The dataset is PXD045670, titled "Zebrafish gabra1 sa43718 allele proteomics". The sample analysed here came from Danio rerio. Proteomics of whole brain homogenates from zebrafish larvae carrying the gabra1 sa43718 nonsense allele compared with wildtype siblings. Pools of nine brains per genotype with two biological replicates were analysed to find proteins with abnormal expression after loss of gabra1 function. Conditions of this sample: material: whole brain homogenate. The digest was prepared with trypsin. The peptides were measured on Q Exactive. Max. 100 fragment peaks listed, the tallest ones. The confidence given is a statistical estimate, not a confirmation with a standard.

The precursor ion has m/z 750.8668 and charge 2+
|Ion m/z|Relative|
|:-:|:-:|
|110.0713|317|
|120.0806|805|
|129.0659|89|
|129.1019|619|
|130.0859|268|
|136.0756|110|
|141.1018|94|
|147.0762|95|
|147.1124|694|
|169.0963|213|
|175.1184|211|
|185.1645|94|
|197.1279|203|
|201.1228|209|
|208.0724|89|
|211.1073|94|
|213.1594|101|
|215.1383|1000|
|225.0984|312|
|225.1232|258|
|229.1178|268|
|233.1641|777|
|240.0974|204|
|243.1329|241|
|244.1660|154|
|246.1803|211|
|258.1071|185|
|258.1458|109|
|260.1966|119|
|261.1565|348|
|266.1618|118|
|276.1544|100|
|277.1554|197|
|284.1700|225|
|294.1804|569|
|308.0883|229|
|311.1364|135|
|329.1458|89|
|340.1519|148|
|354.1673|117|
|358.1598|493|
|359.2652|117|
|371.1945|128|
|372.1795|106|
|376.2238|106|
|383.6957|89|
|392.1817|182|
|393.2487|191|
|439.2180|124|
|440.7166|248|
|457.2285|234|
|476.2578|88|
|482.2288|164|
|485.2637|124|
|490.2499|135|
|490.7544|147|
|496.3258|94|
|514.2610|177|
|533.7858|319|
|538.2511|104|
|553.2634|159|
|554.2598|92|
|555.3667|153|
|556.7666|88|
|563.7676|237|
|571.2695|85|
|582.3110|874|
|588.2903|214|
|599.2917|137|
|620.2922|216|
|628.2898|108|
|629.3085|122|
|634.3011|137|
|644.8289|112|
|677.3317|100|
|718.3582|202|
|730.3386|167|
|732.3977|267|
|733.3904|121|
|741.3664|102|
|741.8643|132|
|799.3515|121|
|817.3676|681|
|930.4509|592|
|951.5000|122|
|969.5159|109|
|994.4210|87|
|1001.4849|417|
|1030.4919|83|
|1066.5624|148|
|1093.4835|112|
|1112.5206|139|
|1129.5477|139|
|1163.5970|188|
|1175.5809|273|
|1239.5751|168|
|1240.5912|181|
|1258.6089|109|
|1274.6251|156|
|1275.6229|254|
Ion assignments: 147.1124 = y1 +K | 284.1700 = y2 +H | 514.2610 = y4 +TE | 730.3386 = y6 +TD | 817.3676 = y7 +S | 930.4509 = y8 +L | 1001.4849 = y9 +A | 1129.5477 = y10 +Q | 1258.6089 = y11 +E | 243.1329 = b2 +EL | 372.1795 = b3 +E | 571.2695 = b5 +QA | 129.1019 = y1-H2O | 130.0859 = y1-NH3 | 266.1618 = y2-H2O | 799.3515 = y7-H2O | 1112.5206 = y10-NH3 | 556.7666 = y10-NH3++ | 1240.5912 = y11-H2O | 677.3317 = y12-H2O++ | 225.1232 = b2-H2O | 354.1673 = b3-H2O | 482.2288 = b4-H2O | 553.2634 = b5-H2O | 215.1383 = a2 | 741.8643 = prec-H2O++ | 311.1364 = int EQA-H2O | 329.1458 = int EQA | 371.1945 = int LEQ | 110.0713 = immonium H
Rank 1: ELEQALSTDTEHK
Reliability: very likely
Other possibilities: none
Theoretical neutral mass: 1499.7104 Da | Intensity explained: 36% | Backbone bonds with an ion: 9 of 12 | From protein: Zinc finger protein 839 (znf839, X1WCH5) | Position in protein: 882-894 | Observed mass: 1499.719 Da | Order taken from the database: E1-L2, T8-D9, T10-E11